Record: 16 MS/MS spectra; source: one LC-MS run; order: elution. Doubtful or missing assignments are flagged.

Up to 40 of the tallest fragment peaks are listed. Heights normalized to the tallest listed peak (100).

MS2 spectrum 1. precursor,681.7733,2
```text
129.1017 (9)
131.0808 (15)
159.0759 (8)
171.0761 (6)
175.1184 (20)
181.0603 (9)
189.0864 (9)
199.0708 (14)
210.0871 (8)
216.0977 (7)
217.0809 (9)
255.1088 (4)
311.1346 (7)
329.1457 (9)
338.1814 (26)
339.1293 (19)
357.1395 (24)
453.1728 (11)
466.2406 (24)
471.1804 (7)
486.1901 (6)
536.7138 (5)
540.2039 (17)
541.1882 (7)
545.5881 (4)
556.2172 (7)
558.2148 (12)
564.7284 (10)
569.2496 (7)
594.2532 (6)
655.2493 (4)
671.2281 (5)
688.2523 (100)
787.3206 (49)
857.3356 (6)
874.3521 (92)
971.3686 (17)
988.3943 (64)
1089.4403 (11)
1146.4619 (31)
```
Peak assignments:
175.1184	y1 +R
338.1814	y2 +Y
466.2406	y3 +Q
688.2523	y4 +C(+119.00)
787.3206	y5 +V
874.3521	y6 +S
988.3943	y7 +N
1089.4403	y8 +T
1146.4619	y9 +G
217.0809	b2 +ES
671.2281	y4-NH3
971.3686	y7-NH3
486.1901	y7-NH3 2+
536.7138	y8-NH3 2+
564.7284	y9-H2O 2+
199.0708	b2-H2O
357.1395	b4-H2O
471.1804	b5-H2O
558.2148	b6-H2O
189.0864	a2
131.0808	internal-GT-CO
159.0759	internal-GT
216.0977	internal-TN
Putative peptide: ESGTNSVC(+119.00)QYR (probable, 90%)
Chemical formula: C52H83N17O22S2 | Monoisotopic mass: 1361.5340 Da | Cleavages seen: 9 of 10 | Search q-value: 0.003 | Observed mass: 1361.532 Da

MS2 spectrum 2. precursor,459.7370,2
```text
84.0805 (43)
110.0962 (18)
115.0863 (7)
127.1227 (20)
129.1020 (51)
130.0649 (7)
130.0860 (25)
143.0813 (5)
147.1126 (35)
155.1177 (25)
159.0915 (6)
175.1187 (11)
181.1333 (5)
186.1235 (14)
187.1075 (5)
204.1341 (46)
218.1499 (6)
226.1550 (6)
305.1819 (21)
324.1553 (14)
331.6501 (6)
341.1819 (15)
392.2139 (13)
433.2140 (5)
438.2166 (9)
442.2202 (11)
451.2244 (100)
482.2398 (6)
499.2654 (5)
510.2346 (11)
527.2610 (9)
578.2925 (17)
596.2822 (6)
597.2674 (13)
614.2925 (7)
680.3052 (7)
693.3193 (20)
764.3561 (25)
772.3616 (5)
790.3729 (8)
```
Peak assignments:
147.1126	y1 +K
204.1341	y2 +G
305.1819	y3 +T
392.2139	y4 +S
578.2925	y5 +W
693.3193	y6 +D
764.3561	y7 +A
155.1177	b1 +(+26.02)-K
226.1550	b2 +A
341.1819	b3 +D
527.2610	b4 +W
614.2925	b5 +S
772.3616	b7 +TG
129.1020	y1-H2O
130.0860	y1-NH3
186.1235	y2-H2O
187.1075	y2-NH3
324.1553	b3-NH3
510.2346	b4-NH3
596.2822	b5-H2O
597.2674	b5-NH3
127.1227	a1
499.2654	a4
451.2244	precursor-NH3 2+
84.0805	immonium K-NH3
159.0915	immonium W
Putative peptide: (+26.02)-KADWSTGK (probable, 90%)
Monoisotopic mass: 917.4607 Da | Cleavages seen: 7 of 7 | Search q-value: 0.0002 | Observed mass: 917.459 Da

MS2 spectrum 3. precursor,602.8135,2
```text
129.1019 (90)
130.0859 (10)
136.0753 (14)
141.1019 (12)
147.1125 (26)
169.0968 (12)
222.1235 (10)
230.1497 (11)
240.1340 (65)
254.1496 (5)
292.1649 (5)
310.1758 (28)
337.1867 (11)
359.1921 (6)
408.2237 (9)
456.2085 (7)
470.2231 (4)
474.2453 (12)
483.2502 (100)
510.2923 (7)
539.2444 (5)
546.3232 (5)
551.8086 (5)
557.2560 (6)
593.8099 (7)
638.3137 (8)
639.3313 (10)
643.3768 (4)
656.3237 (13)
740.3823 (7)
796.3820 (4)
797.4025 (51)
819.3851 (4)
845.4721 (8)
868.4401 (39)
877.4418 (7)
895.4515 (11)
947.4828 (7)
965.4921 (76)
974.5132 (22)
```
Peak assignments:
147.1125	y1 +K
310.1758	y2 +Y
510.2923	y4 +TV
639.3313	y5 +E
740.3823	y6 +T
797.4025	y7 +G
868.4401	y8 +A
965.4921	y9 +P
483.2502	y9 2+
240.1340	b2 +(-18.01)-EK
337.1867	b3 +P
408.2237	b4 +A
796.3820	b8
895.4515	b9 +V
129.1019	y1-H2O
130.0859	y1-NH3
292.1649	y2-H2O
947.4828	y9-H2O
474.2453	y9-H2O 2+
222.1235	b2-H2O
877.4418	b9-H2O
593.8099	precursor-H2O 2+
141.1019	internal-PA-CO
169.0968	internal-PA
456.2085	internal-PAGTE
557.2560	internal-PAGTET
136.0753	immonium Y
Putative peptide: (-18.01)-EKPAGTETVYK (likely, 75%); another sequence or form (unlikely, 25%)
Observed mass: 1203.612 Da

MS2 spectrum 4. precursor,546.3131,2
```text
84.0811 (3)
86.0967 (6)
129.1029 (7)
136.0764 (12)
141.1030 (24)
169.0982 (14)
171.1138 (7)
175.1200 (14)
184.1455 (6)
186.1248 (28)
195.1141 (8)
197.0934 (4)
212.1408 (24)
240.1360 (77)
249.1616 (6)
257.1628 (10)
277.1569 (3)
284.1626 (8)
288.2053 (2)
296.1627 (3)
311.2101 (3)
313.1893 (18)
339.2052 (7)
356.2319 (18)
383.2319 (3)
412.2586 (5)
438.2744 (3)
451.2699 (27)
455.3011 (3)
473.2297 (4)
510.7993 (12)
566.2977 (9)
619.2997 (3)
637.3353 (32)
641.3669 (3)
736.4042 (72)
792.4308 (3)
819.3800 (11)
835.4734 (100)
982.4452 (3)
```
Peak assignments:
175.1200	y1 +R
288.2053	y2 +L
451.2699	y3 +Y
566.2977	y4 +D
637.3353	y5 +A
736.4042	y6 +V
835.4734	y7 +V
510.7993	y8 2+ +K(+57.02)
257.1628	b2 +AK(+57.02)
356.2319	b3 +V
455.3011	b4 +V
641.3669	b6 +AD
240.1360	b2-NH3
339.2052	b3-NH3
438.2744	b4-NH3
171.1138	internal-VA
249.1616	internal-YL-CO
277.1569	internal-YL
86.0967	immonium L/I
136.0764	immonium Y
Putative peptide: AK(+57.02)VVADYLR (likely, 75%); another sequence or form (unlikely, 25%)
Observed mass: 1090.612 Da

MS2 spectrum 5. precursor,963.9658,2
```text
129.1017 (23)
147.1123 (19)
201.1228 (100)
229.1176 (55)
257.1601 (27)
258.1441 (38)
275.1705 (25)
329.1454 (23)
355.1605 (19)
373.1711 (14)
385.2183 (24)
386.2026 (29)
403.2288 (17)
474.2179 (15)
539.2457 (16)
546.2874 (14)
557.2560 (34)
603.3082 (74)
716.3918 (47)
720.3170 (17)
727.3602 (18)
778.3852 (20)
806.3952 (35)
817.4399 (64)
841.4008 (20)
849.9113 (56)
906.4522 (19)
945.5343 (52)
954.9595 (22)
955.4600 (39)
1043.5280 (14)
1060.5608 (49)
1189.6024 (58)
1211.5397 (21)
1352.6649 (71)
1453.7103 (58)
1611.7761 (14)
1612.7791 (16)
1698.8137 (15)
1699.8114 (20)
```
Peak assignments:
147.1123	y1 +K
275.1705	y2 +Q
403.2288	y3 +Q
546.2874	y4 +E(+14.02)
603.3082	y5 +G
716.3918	y6 +L
817.4399	y7 +T
945.5343	y8 +K
1060.5608	y9 +D
1189.6024	y10 +E
1352.6649	y11 +Y
1453.7103	y12 +T
727.3602	y12 2+
1611.7761	y14 +GT
806.3952	y14 2+
1698.8137	y15 +S
849.9113	y15 2+
906.4522	y16 2+ +L
229.1176	b2 +DL
373.1711	b4 +SG
474.2179	b5 +T
1211.5397	b11
129.1017	y1-H2O
257.1601	y2-H2O
258.1441	y2-NH3
385.2183	y3-H2O
386.2026	y3-NH3
1043.5280	y9-NH3
841.4008	y15-NH3 2+
355.1605	b4-H2O
557.2560	b6-H2O
720.3170	b7-H2O
201.1228	a2
954.9595	precursor-H2O 2+
955.4600	precursor-NH3 2+
329.1454	internal-GE(+14.02)Q
1612.7791	y14 M+1
1699.8114	y15 M+1
Putative peptide: DLSGTTYEDKTLGE(+14.02)QQK (probable, 90%)
Chemical formula: C81H131N21O33 | Monoisotopic mass: 1925.9218 Da | Cleavages seen: 16 of 16 | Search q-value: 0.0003 | Observed mass: 1925.917 Da

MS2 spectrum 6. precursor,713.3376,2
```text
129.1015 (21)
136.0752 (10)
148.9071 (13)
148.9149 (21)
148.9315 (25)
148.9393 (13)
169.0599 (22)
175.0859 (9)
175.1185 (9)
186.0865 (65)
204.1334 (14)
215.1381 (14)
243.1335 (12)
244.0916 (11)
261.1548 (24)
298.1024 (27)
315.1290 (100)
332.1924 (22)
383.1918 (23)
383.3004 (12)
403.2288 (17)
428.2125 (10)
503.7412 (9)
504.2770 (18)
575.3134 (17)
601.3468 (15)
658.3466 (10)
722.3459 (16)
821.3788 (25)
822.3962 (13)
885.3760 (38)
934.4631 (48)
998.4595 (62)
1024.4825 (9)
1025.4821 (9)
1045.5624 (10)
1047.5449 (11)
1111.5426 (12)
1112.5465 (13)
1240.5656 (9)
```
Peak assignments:
204.1334	y2 +GK
261.1548	y3 +G
332.1924	y4 +A
403.2288	y5 +A
504.2770	y6 +T
575.3134	y7 +A
722.3459	y8 +M(+15.99)
885.3760	y9 +M(+31.99)
998.4595	y10 +L
1111.5426	y11 +I
186.0865	b2 +AN
315.1290	b3 +E
428.2125	b4 +I
129.1015	y1-H2O
658.3466	y8-CH4SO
821.3788	y9-CH4SO
934.4631	y10-CH4SO
1047.5449	y11-CH4SO
169.0599	b2-NH3
298.1024	b3-NH3
215.1381	internal-EI-CO
243.1335	internal-EI
244.0916	internal-NE
1112.5465	y11 M+1
Putative peptide: ANEILM(+31.99)M(+15.99)ATAAGGK (probable, 90%)
Chemical formula: C57H100N16O22S2 | Monoisotopic mass: 1424.6640 Da | Cleavages seen: 11 of 13 | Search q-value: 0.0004 | Observed mass: 1424.661 Da

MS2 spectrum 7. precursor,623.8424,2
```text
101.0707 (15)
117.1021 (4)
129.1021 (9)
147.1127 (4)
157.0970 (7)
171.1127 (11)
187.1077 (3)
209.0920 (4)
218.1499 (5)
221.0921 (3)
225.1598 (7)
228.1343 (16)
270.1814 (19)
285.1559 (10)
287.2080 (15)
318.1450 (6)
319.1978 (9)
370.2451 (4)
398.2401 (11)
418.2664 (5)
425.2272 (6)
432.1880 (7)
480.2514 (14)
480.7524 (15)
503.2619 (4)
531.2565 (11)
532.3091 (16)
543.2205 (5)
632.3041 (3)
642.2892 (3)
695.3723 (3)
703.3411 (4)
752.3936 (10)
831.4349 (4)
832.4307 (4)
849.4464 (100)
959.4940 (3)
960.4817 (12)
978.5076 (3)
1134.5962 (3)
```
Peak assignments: no ion series assigned
Putative peptide: not identified
Observed mass: 1245.670 Da

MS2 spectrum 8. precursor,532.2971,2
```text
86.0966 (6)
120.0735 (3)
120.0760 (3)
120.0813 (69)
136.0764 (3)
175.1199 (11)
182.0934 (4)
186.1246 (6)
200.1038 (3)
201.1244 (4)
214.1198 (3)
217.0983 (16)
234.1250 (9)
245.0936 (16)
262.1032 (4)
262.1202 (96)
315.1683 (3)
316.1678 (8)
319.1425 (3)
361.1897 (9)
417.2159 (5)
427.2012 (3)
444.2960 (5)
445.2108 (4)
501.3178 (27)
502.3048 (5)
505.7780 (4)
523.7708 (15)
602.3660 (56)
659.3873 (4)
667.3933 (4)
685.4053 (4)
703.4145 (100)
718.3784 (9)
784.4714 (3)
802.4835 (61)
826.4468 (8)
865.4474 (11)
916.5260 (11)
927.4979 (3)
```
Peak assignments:
175.1199	y1 +R
444.2960	y4 +GVI
501.3178	y5 +G
602.3660	y6 +T
703.4145	y7 +T
802.4835	y8 +V
916.5260	y9 +N
262.1202	b2 +FN
361.1897	b3 +V
685.4053	y7-H2O
784.4714	y8-H2O
245.0936	b2-NH3
445.2108	b4-NH3
234.1250	a2
186.1246	internal-NV-CO
201.1244	internal-VT
214.1198	internal-NV
315.1683	internal-NVT
86.0966	immonium L/I
120.0813	immonium F
Putative peptide: FNVTTGGVIR (confident, 99%)
Chemical formula: C47H78N14O14 | Monoisotopic mass: 1062.5822 Da | Cleavages seen: 7 of 9 | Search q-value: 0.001 | Observed mass: 1062.580 Da

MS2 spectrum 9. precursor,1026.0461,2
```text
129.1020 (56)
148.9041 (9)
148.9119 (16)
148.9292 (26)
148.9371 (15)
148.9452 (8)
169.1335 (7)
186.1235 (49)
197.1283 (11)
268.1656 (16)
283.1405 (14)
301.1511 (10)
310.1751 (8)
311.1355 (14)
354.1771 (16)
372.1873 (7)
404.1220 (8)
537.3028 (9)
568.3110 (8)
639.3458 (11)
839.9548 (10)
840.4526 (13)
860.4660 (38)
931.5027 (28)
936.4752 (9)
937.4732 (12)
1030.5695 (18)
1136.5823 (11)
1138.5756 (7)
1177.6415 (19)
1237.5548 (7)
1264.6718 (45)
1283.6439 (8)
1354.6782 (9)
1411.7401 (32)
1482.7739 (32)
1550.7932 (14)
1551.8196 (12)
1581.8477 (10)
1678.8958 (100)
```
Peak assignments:
860.4660	y7
931.5027	y8 +A
1030.5695	y9 +V
1177.6415	y10 +F
1264.6718	y11 +S
1411.7401	y12 +F
1482.7739	y13 +A
1581.8477	y14 +V
1678.8958	y15 +P
839.9548	y15 2+
372.1873	b4
568.3110	b6 +PV
639.3458	b7 +A
129.1020	y1-H2O
354.1771	b4-H2O
169.1335	internal-PV-CO
186.1235	internal-GK
197.1283	internal-PV
268.1656	internal-PVA
301.1511	internal-DGK
840.4526	y15 2+ M+1
Putative peptide: ADGKPVAFSFVAPMSELRK with an M+1 precursor (confident, 99%)
Chemical formula: C93H148N24O26S | Monoisotopic mass: 2049.0717 Da | Cleavages seen: 9 of 18 | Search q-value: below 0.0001 | Source protein: Large ribosomal subunit protein bL25 (rplY, A0A2M8TU77) | Taxon: Prevotella intermedia | Observed mass: 2050.078 Da (M+1 peak)

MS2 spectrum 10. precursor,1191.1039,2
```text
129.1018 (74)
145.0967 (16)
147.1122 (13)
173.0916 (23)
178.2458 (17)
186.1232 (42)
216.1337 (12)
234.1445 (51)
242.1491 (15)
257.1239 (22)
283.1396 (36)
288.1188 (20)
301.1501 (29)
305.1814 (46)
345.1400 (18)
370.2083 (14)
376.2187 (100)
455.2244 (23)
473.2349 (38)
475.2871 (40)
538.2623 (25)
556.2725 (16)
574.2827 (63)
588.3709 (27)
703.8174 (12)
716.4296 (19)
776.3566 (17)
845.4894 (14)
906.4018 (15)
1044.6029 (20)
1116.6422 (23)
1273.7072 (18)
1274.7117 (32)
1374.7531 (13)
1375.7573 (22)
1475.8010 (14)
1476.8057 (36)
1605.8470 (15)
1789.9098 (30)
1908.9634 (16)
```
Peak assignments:
147.1122	y1 +K
234.1445	y2 +S
305.1814	y3 +A
376.2187	y4 +A
475.2871	y5 +V
588.3709	y6 +L
716.4296	y7 +Q
1044.6029	y10 +SLQ
1273.7072	y13 +GTA
1374.7531	y14 +T
1475.8010	y15 +T
776.3566	b7
129.1018	y1-H2O
216.1337	y2-H2O
242.1491	internal-VAA
301.1501	internal-N(+0.98)GK
370.2083	internal-LQQ
1274.7117	y13 M+1
1375.7573	y14 M+1
1476.8057	y15 M+1
Putative peptide: TSN(+0.98)GKTWETTGTASLQQLVAASK with an M+1 precursor (probable, 90%)
Chemical formula: C101H166N28O38 | Monoisotopic mass: 2379.1918 Da | Cleavages seen: 12 of 22 | Source protein: Exo-alpha-sialidase (PI172_0082, A0AAD1BGA8) | Taxon: Prevotella intermedia | Observed mass: 2380.193 Da (M+1 peak)

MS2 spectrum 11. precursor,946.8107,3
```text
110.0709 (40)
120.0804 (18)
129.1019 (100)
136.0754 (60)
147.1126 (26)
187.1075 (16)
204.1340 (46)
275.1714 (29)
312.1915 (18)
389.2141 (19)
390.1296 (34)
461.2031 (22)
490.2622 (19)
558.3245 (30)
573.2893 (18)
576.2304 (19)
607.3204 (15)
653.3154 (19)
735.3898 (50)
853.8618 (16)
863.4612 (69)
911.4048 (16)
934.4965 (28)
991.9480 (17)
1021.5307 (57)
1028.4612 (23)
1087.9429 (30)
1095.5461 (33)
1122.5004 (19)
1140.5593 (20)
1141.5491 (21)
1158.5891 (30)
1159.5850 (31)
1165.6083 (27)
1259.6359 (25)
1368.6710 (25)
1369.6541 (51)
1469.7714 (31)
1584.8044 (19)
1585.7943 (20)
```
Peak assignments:
147.1126	y1 +K
275.1714	y3 +GA
389.2141	y4 +N
490.2622	y5 +T
863.4612	y8 +PYL
934.4965	y9 +A
1021.5307	y10 +S
1158.5891	y11 +H
1259.6359	y12 +T
1469.7714	y14 +PL
735.3898	y14 2+
1584.8044	y15 +D
573.2893	b5
1028.4612	b8 +EYY
1141.5491	b9 +L
1369.6541	b11 +ID
129.1019	y1-H2O
312.1915	internal-PLT
607.3204	internal-PLTHSA
110.0709	immonium H
136.0754	immonium Y
1159.5850	y11 M+1
1585.7943	y15 M+1
Putative peptide: KIESN(+0.98)EYYLIDPLTHSAPYLTNGAK (probable, 95%)
Chemical formula: C129H196N30O42 | Monoisotopic mass: 2837.4123 Da | Cleavages seen: 14 of 24 | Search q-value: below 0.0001 | Observed mass: 2837.410 Da

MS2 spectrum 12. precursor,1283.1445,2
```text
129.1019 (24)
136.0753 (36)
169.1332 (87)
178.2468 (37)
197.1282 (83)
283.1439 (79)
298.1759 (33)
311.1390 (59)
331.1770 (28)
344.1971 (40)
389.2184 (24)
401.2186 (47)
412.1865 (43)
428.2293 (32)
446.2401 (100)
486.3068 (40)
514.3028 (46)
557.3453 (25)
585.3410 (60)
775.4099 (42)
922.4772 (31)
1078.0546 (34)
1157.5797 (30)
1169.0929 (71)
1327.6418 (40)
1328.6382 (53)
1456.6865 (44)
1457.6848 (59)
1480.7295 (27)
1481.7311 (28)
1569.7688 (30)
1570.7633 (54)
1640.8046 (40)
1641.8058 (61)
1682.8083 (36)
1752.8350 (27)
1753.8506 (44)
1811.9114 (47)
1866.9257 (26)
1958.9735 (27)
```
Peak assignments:
446.2401	y3 +PW(+15.99)K
775.4099	y6 +SNK
922.4772	y7 +F
1327.6418	y11
1456.6865	y12 +E
1569.7688	y13 +I
1640.8046	y14 +A
311.1390	b2 +YF
412.1865	b3 +T
129.1019	y1-H2O
331.1770	y2-H2O
428.2293	y3-H2O
283.1439	a2
298.1759	internal-TPV
344.1971	internal-PVF
389.2184	internal-FGLA
401.2186	internal-PVFG
514.3028	internal-PVFGL
585.3410	internal-PVFGLA
136.0753	immonium Y
1328.6382	y11 M+1
1457.6848	y12 M+1
1570.7633	y13 M+1
1641.8058	y14 M+1
Putative peptide: YFTPVFGLAIEGNAYFSNKPW(+15.99)K (possible, 40%); another sequence or form (possible, 60%)
Observed mass: 2564.274 Da

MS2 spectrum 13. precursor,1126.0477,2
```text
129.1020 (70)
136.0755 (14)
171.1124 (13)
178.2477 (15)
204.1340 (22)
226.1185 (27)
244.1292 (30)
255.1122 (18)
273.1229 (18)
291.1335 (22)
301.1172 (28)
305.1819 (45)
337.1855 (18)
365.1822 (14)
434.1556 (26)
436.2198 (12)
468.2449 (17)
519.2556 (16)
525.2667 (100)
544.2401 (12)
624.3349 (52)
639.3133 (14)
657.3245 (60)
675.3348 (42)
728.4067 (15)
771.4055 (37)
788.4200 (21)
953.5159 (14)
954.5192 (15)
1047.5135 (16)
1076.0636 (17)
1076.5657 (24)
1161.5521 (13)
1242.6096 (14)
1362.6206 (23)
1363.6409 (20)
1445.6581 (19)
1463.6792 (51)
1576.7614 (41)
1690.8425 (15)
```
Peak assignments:
204.1340	y2 +GK
305.1819	y3 +T
468.2449	y4 +Y
525.2667	y5 +G
624.3349	y6 +V
771.4055	y7 +F
1047.5135	y9 +FE
1161.5521	y10 +N
1362.6206	y12 +SN
1463.6792	y13 +T
1576.7614	y14 +L
434.1556	b3 +(+42.01)-EFD
675.3348	b5 +KL
788.4200	b6 +L
129.1020	y1-H2O
1445.6581	y13-H2O
301.1172	b2-H2O
544.2401	b4-H2O
657.3245	b5-H2O
291.1335	a2
244.1292	internal-DK
136.0755	immonium Y
Putative peptide: (+42.01)-EFDKLLTSNNFEFVGYTGK (likely, 75%); another sequence or form (unlikely, 25%)
Observed mass: 2250.081 Da

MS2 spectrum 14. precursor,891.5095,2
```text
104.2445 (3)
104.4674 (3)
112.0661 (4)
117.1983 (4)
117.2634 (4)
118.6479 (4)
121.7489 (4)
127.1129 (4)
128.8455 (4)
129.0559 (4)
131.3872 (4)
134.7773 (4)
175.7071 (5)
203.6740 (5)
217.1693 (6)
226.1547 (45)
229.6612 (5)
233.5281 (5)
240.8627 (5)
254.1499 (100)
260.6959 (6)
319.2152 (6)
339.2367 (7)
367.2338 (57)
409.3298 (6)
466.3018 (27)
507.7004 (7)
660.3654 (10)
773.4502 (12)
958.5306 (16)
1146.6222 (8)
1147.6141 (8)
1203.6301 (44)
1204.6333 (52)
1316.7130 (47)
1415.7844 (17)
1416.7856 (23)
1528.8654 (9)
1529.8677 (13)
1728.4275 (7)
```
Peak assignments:
660.3654	y6
773.4502	y7 +I
958.5306	y9 +GQ
1203.6301	y12 +GST
1316.7130	y13 +I
1415.7844	y14 +V
1528.8654	y15 +L
254.1499	b2 +(+26.02)-NI
367.2338	b3 +L
466.3018	b4 +V
226.1547	a2
339.2367	a3
1204.6333	y12 M+1
1416.7856	y14 M+1
1529.8677	y15 M+1
Putative peptide: (+26.02)-NILVIGSTGQIGSELVR (probable, 90%)
Monoisotopic mass: 1781.0047 Da | Cleavages seen: 7 of 16 | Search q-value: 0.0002 | Observed mass: 1781.004 Da

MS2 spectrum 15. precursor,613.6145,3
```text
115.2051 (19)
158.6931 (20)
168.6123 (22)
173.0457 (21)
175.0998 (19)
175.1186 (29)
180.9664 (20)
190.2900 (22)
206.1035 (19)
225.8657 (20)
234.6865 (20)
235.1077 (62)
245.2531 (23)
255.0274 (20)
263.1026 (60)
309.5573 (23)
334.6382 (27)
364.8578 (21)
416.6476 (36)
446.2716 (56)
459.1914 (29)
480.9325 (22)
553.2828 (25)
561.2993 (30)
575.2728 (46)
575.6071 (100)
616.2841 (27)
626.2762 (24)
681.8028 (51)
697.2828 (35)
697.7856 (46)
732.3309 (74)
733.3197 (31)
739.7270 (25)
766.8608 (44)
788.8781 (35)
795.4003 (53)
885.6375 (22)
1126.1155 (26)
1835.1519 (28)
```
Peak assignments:
175.1186	y1 +R
446.2716	y4 +AIS
561.2993	y5 +D
795.4003	y7 +AY
616.2841	y11 2+
681.8028	y12 2+ +M
732.3309	y13 2+ +T
788.8781	y14 2+ +I
575.2728	y15 3+ +F
263.1026	b2 +DF
235.1077	a2
Putative peptide: DFITMGELVAYDAISR + a calcium ion in place of two protons (+37.947 Da) (site open) (probable, 90%)
Source protein: succinate dehydrogenase (sdhA, A0A0S3UKA6) | Taxon: Prevotella intermedia | Observed mass: 1837.822 Da

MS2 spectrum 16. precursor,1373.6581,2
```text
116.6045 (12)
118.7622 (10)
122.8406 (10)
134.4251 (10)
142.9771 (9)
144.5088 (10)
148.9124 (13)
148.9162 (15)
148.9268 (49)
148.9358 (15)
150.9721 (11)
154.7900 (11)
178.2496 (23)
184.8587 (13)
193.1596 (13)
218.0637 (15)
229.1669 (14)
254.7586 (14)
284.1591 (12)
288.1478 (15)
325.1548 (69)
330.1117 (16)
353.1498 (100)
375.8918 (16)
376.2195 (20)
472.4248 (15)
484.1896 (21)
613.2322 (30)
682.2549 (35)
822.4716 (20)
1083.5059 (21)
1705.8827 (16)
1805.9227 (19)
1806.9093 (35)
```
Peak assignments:
376.2195	y3 +TQK
822.4716	y7
1805.9227	y16
353.1498	b2 +(+26.02)-YY
484.1896	b3 +M
613.2322	b4 +E
682.2549	b5-H2O
325.1548	a2
Putative peptide: (+26.02)-YYMESIQPDSNPTC(+57.02)LVVYALTQK (possible, 40%); another sequence or form (possible, 60%)
Observed mass: 2745.302 Da

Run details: The specimen is from Prevotella intermedia ATCC 25611 = DSM 20706. Recorded for this sample: strain: ATCC 25611. For digestion, trypsin was used. MS used: Orbitrap Fusion Lumos.